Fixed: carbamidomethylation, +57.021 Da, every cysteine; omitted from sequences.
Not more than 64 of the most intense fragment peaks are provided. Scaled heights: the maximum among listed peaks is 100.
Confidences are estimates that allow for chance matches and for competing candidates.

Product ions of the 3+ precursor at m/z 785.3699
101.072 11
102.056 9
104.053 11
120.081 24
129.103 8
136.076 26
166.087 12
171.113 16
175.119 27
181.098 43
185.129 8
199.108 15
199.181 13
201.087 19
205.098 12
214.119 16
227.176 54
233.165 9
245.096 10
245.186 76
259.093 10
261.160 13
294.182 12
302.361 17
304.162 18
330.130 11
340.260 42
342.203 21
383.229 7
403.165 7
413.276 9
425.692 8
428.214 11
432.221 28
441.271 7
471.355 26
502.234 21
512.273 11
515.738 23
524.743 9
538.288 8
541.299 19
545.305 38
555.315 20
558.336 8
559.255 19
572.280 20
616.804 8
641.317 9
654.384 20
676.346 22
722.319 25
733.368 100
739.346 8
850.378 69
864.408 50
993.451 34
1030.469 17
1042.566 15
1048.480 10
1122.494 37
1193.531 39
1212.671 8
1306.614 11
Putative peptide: M(ox)PSAVGYQPTLAEEMGMLQER
Confidence: very high, 98%
Lower-ranked matches: none close
Mods: oxidation on M1
Monoisotopic mass: 2353.0752 Da
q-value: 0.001
Protein: ATP synthase subunit beta (atpD, Q5ZRA1)
Location: 260-280
Observed mass: 2353.088 Da
Annotated peaks: 175.119: y(1) +R, 304.162: y(2) +E, 432.221: y(3) +Q, 545.305: y(4) +L, 676.346: y(5) +M, 733.368: y(6) +G, 864.408: y(7) +M, 993.451: y(8) +E, 1122.494: y(9) +E, 1193.531: y(10) +A, 1306.614: y(11) +L, 245.096: b(2) +M(ox)P, 403.165: b(4) +SA, 502.234: b(5) +V, 559.255: b(6) +G, 722.319: b(7) +Y, 850.378: b(8) +Q, 1048.480: b(10) +PT, 181.098: b(2)-CH4SO, 1030.469: b(10)-H2O, 171.113: AV internal, 185.129: LA internal, 199.108: PT internal, 201.087: AE internal, 259.093: EE internal, 330.130: AEE internal, 383.229: PTLA internal, 512.273: PTLAE internal, 641.317: PTLAEE internal, 101.072: immonium Q, 102.056: immonium E, 104.053: immonium M, 136.076: immonium Y

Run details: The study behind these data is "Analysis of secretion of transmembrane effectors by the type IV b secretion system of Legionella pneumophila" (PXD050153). Sample from Legionella pneumophila. Cleavage enzyme: trypsin. The instrument was Q Exactive, and the fragmentation method was HCD.